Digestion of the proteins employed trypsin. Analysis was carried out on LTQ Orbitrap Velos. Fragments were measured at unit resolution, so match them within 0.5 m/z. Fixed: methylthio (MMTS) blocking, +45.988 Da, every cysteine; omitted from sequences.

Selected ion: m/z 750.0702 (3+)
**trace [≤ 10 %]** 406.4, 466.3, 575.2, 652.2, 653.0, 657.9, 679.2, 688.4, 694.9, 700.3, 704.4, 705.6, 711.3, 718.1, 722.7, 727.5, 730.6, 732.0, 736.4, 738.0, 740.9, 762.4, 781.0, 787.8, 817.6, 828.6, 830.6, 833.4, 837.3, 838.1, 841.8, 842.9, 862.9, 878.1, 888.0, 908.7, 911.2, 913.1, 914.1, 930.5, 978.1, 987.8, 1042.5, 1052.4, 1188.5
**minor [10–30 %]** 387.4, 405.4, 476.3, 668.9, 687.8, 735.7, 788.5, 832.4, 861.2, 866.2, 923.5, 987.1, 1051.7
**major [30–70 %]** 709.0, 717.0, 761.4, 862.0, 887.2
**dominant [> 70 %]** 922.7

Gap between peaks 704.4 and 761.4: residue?
A difference of 57.0 is observed; it matches glycine (G), residue mass 57.0.

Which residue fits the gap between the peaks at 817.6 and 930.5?
Taking the difference yields 112.9, in agreement with leucine or isoleucine (L/I), residue mass 113.1.

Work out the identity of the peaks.
387.4	y3-H2O
405.4	y3
406.4	y3 M+1
476.3	y4
575.2	y5
704.4	y6
709.0	b14(2+)
735.7	b15-H2O(2+)
761.4	y7
762.4	y7 M+1
817.6	b8
832.4	y8
833.4	y8 M+1
866.2	y17(2+)
887.2	b18(2+)
922.7	b19(2+)
930.5	b9
987.1	b20(2+)
1051.7	b21(2+)

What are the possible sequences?
1) HLGIPVTVLMGANLAGEVAEEK (high, 99%)

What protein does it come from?
Glycerol-3-phosphate dehydrogenase [NAD(+)] (BEMITA_LOCUS2046, A0A9P0EZL5), residues 72 to 93; number of other genes with the same peptide: 1.